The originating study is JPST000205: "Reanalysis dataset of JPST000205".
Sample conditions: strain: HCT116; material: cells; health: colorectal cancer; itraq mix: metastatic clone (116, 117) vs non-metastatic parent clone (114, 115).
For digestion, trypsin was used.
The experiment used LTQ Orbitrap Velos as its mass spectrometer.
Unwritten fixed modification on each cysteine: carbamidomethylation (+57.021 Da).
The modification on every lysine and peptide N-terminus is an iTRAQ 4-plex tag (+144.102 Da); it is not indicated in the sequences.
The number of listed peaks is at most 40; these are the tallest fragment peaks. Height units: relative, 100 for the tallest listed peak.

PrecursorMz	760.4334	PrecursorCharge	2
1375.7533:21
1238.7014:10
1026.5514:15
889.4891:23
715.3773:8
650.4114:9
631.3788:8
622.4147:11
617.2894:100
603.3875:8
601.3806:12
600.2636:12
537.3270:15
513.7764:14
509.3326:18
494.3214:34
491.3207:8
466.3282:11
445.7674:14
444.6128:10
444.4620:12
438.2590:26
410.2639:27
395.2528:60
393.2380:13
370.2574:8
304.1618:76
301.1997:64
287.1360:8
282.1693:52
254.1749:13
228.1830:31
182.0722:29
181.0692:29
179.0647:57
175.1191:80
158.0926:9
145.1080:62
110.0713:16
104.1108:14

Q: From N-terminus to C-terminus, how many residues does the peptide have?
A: It contains 10 residues.

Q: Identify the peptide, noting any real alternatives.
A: HLVHKPSEER
Confidence: 99%

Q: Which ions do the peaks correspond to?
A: 110.0713 (imm(H)), 145.1080 (tag ion), 158.0926 (y1-NH3), 175.1191 (y1), 254.1749 (a1), 282.1693 (b1), 287.1360 (y2-NH3), 304.1618 (y2), 370.2574 (internal KP), 395.2528 (b2), 410.2639 (internal HK), 466.3282 (a3), 494.3214 (b3), 509.3326 (internal VHK), 513.7764 (y7(2+)), 600.2636 (y5-NH3), 603.3875 (a4), 617.2894 (y5), 622.4147 (internal LVHK), 631.3788 (b4), 889.4891 (y6), 1026.5514 (y7), 1238.7014 (y9)

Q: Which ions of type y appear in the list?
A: y1, y2, y5, y6, y7 and y9.

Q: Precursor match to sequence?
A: Since the calculated m/z is 760.4328, the error works out to +0.8 ppm.

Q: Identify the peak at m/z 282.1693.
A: That's b1 at m/z 282.1693, in other words the first residue (H), charge 1+.

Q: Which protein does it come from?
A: Ribonucleoside-diphosphate reductase subunit M2 (RRM2, P31350), residues 279 to 288.